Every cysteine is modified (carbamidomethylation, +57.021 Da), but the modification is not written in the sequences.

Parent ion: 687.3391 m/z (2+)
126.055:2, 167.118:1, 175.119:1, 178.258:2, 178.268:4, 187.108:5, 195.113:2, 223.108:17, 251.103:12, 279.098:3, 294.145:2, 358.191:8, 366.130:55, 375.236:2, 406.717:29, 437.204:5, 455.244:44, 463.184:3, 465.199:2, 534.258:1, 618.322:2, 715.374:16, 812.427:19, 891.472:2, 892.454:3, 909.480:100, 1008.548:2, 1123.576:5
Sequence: SYDVPPPGGESLR, very strong, 99%
Intensity explained: 95% | Bond coverage: 8 of 12 | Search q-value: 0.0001 | Protein: 2,3-bisphosphoglycerate-dependent phosphoglycerate mutase (gpmA, B3PXK3) | Protein positions: 117-129
Labelled peaks: 175.119 y1 | 375.236 y3 | 618.322 y6 | 715.374 y7 | 358.191 y7^2+ | 812.427 y8 | 406.717 y8^2+ | 909.480 y9 | 455.244 y9^2+ | 1008.548 y10 | 1123.576 y11 | 251.103 b2 | 366.130 b3 | 465.199 b4 | 891.472 y9-H2O | 892.454 y9-NH3 | 223.108 a2 | 437.204 a4 | 167.118 int(PP-CO) | 195.113 int(PP) | 279.098 int(YD)

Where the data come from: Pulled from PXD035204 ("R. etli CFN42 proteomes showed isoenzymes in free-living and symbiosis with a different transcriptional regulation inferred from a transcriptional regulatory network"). The origin of the sample is Rhizobium etli CFN 42. Proteolysis was carried out with trypsin. MS instrument: LTQ | fragmentation: HCD.